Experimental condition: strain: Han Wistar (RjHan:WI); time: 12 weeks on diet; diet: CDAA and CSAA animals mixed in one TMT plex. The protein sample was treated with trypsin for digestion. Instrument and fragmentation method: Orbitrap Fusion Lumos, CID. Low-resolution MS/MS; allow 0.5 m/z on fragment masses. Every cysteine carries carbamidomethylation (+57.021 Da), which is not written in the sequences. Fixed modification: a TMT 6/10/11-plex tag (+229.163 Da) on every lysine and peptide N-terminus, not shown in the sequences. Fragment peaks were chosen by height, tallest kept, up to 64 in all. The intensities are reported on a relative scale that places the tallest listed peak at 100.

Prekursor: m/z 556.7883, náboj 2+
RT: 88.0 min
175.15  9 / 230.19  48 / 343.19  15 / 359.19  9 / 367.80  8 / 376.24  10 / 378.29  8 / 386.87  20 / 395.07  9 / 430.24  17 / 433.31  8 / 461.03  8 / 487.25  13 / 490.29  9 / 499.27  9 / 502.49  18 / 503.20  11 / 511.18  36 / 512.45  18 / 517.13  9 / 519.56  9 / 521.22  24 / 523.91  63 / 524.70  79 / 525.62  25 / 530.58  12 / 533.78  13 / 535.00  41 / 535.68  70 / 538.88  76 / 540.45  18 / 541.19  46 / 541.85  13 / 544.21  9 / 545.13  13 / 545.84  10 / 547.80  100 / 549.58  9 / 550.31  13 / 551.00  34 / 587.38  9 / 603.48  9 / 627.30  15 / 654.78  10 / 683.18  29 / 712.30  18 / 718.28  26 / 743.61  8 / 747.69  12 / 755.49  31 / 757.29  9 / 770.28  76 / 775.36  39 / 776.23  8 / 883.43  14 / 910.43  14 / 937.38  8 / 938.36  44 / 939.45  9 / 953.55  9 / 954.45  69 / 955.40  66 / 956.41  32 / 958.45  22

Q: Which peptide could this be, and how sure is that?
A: LSGACGYR, probability 95%

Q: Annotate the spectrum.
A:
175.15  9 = y1 / 230.19  48 = ? / 343.19  15 = b1 / 359.19  9 = ? / 367.80  8 = ? / 376.24  10 = ? / 378.29  8 = ? / 386.87  20 = ? / 395.07  9 = y3 / 430.24  17 = b2 / 433.31  8 = ? / 461.03  8 = ? / 487.25  13 = b3 / 490.29  9 = ? / 499.27  9 = ? / 502.49  18 = ? / 503.20  11 = ? / 511.18  36 = ? / 512.45  18 = ? / 517.13  9 = ? / 519.56  9 = ? / 521.22  24 = ? / 523.91  63 = ? / 524.70  79 = ? / 525.62  25 = ? / 530.58  12 = ? / 533.78  13 = ? / 535.00  41 = ? / 535.68  70 = ? / 538.88  76 = ? / 540.45  18 = ? / 541.19  46 = ? / 541.85  13 = ? / 544.21  9 = ? / 545.13  13 = ? / 545.84  10 = ? / 547.80  100 = parent-H2O++ / 549.58  9 = ? / 550.31  13 = ? / 551.00  34 = ? / 587.38  9 = ? / 603.48  9 = ? / 627.30  15 = ? / 654.78  10 = ? / 683.18  29 = y6 / 712.30  18 = ? / 718.28  26 = b5 / 743.61  8 = ? / 747.69  12 = ? / 755.49  31 = ? / 757.29  9 = b6-H2O / 770.28  76 = y7 / 775.36  39 = b6 / 776.23  8 = b6 13C / 883.43  14 = ? / 910.43  14 = a7 / 937.38  8 = ? / 938.36  44 = b7 / 939.45  9 = b7 13C / 953.55  9 = ? / 954.45  69 = ? / 955.40  66 = ? / 956.41  32 = ? / 958.45  22 = ?

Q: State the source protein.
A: Neutrophil antibiotic peptide NP-1 (Q62716), residues 78 to 85; number of other genes with the same peptide: 1.

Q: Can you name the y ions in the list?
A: y1, y3, y6 and y7.